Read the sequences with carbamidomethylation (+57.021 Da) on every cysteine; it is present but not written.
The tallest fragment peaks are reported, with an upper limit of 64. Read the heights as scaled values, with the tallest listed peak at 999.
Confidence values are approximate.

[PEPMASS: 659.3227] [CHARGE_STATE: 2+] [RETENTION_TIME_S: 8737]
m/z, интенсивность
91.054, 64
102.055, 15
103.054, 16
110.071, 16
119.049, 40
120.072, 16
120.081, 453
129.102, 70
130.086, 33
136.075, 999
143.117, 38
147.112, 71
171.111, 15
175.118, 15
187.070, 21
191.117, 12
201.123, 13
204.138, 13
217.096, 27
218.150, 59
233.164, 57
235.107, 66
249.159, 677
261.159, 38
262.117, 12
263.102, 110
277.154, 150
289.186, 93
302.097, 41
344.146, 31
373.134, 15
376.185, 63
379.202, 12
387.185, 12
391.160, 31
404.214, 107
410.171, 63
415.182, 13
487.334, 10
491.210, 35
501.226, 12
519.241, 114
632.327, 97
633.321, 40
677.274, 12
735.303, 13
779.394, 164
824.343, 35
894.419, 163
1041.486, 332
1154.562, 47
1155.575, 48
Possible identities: {"YLFDFLDDAAK": 0.99}
Matched intensity: 89%
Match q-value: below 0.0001
Precursor neutral mass: 1316.631 Da
Matched peaks: 120.081 (imm F), 129.102 (y1-H2O), 130.086 (y1-NH3), 136.075 (imm Y), 147.112 (y1), 187.070 (int(DA)), 201.123 (y2-NH3), 218.150 (y2), 233.164 (int(LF-CO)), 235.107 (int(FD-CO)), 249.159 (a2), 261.159 (int(LF)), 263.102 (int(FD)), 277.154 (b2), 289.186 (y3), 302.097 (int(DDA)), 344.146 (int(LDD)), 373.134 (int(DDAA)), 376.185 (int(LFD)), 387.185 (y4-NH3), 404.214 (y4), 410.171 (int(FDF)), 415.182 (int(LDDA)), 491.210 (int(DFLD)), 501.226 (y5-H2O), 519.241 (y5), 632.327 (y6), 779.394 (y7), 894.419 (y8), 1041.486 (y9), 1154.562 (y10)

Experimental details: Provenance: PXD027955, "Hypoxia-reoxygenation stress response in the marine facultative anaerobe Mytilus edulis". Origin (species): Mytilus edulis. Conditions of this sample: material: digestive gland mitochondria; extract: phosphoprotein enrichment; treatment: normoxic control. The sample was digested using trypsin. The experiment used Q Exactive as its mass spectrometer.